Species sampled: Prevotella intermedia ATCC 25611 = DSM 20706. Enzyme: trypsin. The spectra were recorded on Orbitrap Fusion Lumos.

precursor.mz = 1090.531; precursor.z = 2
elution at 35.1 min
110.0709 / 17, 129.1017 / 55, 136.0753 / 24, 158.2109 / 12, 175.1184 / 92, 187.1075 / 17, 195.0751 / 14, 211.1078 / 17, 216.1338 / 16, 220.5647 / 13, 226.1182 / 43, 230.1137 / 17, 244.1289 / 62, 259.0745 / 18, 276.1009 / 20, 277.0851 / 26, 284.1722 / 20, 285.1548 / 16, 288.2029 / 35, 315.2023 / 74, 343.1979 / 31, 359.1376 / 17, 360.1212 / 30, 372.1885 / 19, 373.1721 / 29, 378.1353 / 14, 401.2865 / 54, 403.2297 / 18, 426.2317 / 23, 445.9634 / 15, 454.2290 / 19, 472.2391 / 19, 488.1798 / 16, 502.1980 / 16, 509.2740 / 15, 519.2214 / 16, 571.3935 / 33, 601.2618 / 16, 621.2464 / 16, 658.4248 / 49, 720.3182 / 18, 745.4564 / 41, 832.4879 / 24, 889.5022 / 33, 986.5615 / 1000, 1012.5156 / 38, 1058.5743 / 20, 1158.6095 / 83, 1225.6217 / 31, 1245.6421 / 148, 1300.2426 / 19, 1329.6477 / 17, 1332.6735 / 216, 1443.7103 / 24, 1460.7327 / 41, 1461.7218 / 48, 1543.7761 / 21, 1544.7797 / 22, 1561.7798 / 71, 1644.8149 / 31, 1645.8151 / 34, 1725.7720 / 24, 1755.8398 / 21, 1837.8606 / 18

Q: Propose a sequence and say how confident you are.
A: VSGVQ[Deamidated]M[Oxidation]TQSSGDPGSSSGILIR
ID confidence: confident
Not ruled out: none

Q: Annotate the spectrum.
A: 986.5615 y10 | 1332.6735 y14 | 1245.6421 y13 | 175.1184 y1 | 1158.6095 y12 | 315.2023 a4 | 1561.7798 y16 | 244.1289 b3 | 401.2865 y3 | 658.4248 y6 | 226.1182 b3-H2O | 1460.7327 y15 | 745.4564 y7 | 288.2029 y2 | 1645.8151 y17-CH4SO isotope | 889.5022 y9 | 571.3935 y5 | 343.1979 b4 | 1644.8149 y17-CH4SO | 360.1212 internal Q[Deamidated]M[Oxidation]T-H2O | 373.1721 internal SGVQ[Deamidated] | 277.0851 internal Q[Deamidated]M[Oxidation] | 832.4879 y8 | 1443.7103 y15-NH3 | 1544.7797 y16-H2O isotope | 1543.7761 y16-H2O | 472.2391 b5 | 454.2290 b5-H2O | 1837.8606 y18 | 720.3182 b7 | 187.1075 b2 | 230.1137 internal TQ | 216.1338 a3 | 601.2618 b6-H2O | 378.1353 internal Q[Deamidated]M[Oxidation]T

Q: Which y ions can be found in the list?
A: y1, y2, y3, y5, y6, y7, y8, y9, y10, y12, y13, y14, y15, y16 and y18.

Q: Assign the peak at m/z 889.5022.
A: m/z 889.5022 = y9; the last 9 residues (GSSSGILIR), charge 1+.

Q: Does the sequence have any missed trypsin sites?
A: The peptide contains none.